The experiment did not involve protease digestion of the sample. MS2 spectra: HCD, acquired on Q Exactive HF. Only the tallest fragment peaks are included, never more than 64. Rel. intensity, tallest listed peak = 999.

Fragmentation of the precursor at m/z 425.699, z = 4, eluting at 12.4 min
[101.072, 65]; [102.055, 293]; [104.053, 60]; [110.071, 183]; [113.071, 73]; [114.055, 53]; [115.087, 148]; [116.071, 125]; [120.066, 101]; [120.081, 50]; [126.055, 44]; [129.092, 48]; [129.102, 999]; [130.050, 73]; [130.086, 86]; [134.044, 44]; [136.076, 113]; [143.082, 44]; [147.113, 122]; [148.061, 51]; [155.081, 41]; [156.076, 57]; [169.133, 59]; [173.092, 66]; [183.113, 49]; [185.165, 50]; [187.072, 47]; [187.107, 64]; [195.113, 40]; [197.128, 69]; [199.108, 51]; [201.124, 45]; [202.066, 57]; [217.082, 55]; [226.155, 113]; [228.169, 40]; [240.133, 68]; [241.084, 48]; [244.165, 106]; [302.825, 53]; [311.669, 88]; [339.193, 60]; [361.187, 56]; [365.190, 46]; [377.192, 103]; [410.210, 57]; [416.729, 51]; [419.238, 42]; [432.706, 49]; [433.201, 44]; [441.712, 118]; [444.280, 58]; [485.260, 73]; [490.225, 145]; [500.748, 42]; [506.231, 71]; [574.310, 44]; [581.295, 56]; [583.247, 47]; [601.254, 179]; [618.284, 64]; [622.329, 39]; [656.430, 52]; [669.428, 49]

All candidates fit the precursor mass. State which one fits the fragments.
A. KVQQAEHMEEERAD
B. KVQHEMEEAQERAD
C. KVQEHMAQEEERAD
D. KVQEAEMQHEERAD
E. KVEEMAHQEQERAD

B, i.e. KVQHEMEEAQERAD. b and y ion matches: 4 for A, 10 for B, 7 for C, 4 for D and 5 for E.

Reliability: near certain, 99%
Fragment annotation: 101.072 -> imm(Q), 102.055 -> imm(E), 104.053 -> imm(M), 110.071 -> imm(H), 134.044 -> y1, 187.072 -> y2-H2O, 228.169 -> b2, 311.669 -> b5++, 361.187 -> y3, 377.192 -> b6++, 432.706 -> b7-H2O++, 433.201 -> b7-NH3++, 441.712 -> b7++, 490.225 -> y4, 506.231 -> b8++, 601.254 -> y5-NH3, 618.284 -> y5, 622.329 -> b5